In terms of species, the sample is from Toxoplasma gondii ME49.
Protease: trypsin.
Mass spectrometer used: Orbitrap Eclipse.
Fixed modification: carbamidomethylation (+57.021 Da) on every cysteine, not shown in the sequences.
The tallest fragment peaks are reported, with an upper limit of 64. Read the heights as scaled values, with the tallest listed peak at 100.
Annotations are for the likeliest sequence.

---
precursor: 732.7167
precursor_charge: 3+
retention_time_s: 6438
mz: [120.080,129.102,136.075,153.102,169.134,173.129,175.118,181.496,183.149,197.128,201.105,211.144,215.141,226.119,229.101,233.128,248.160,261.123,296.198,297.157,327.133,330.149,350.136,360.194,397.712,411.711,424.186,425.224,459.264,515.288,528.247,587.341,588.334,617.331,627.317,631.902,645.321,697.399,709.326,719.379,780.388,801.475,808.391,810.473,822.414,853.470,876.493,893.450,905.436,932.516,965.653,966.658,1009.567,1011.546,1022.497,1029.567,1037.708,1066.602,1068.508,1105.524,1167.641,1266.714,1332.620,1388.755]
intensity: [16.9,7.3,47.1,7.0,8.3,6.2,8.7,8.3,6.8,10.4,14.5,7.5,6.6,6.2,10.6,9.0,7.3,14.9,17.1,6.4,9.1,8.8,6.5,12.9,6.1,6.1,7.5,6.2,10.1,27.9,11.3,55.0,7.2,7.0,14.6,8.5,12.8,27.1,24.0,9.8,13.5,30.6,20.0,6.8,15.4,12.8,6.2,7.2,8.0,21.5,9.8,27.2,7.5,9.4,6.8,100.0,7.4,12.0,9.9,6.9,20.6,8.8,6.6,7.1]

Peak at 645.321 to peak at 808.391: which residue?
Subtraction gives 163.070, which matches the residue mass of tyrosine (Y) (163.063).

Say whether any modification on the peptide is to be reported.
None.

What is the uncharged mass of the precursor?
Take the m/z, subtract 1.00728, multiply what remains by 3, and you get 2195.128 Da.

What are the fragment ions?
y2 +TK 248.16; y5 +PIE 587.34; y7 +TL 801.48; y8 +M 932.52; y9 +P 1029.57; y9²⁺ 515.29; y12 +PYV 1388.76; b3 +EGY 350.14; b6 +PVV 645.32; b7 +Y 808.39; b8 +P 905.44; b9 +Y 1068.51; y1-H2O 129.10; b5-H2O 528.25; b6-H2O 627.32; a6 617.33; internal-PV-CO 169.13; internal-LP-CO 183.15; internal-PV 197.13; internal-PM-CO 201.11; internal-LP 211.14; internal-TL 215.14; internal-PM 229.10; internal-YP-CO 233.13; internal-YP 261.12; internal-PVV 296.20; internal-PMT 330.15; internal-YPV 360.19; internal-YPY 424.19; internal-YPVV 459.26; internal-PVVYPY 719.38; Y immonium 136.08

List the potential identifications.
EGYPVVYPYVPMTLPIETK
Probability correct: 99%

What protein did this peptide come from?
Uncharacterized protein (TGME49_226570, A0A125YGY9), residues 114 to 132.